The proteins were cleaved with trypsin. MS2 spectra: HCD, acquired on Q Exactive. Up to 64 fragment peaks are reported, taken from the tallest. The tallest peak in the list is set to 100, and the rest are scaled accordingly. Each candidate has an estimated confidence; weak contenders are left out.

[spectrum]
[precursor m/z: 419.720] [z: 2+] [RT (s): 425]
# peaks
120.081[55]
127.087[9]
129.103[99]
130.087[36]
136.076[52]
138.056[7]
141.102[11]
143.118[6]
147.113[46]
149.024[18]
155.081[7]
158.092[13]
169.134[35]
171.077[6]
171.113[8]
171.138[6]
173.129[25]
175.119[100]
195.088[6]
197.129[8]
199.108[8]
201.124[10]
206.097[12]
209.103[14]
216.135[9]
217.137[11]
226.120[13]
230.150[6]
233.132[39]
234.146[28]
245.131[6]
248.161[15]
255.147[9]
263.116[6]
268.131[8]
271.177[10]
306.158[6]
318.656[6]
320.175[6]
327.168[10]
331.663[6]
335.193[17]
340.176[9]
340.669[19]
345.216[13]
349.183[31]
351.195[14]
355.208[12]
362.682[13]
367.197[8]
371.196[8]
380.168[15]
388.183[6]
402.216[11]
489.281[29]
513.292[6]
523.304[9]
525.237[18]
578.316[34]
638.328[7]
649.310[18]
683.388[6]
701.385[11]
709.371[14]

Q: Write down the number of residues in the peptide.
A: Length: 8 residues.

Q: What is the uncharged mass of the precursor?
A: Multiplying (m/z − 1.00728) by 2 gives a neutral mass of 837.425 Da.

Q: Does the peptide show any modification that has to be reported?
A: Yes, the peptide has oxidation on M1.

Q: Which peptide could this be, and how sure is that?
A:
1. M[Oxidation]IGSVTSK | 98%

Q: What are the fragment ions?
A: y(1)-H2O (129.103), y(1) (147.113), a(2) (233.132), y(1)-NH3 (130.087), y(6) (578.316), y(2) (234.146), y(3) (335.193), y(2)-H2O (216.135), b(2)-CH4SO (197.129)

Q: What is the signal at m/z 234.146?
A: Identity of m/z 234.146: y(2) - the last 2 residues (SK), charge 1+.

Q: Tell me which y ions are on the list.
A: y1, y2, y3 and y6.

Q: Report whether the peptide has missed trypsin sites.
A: None.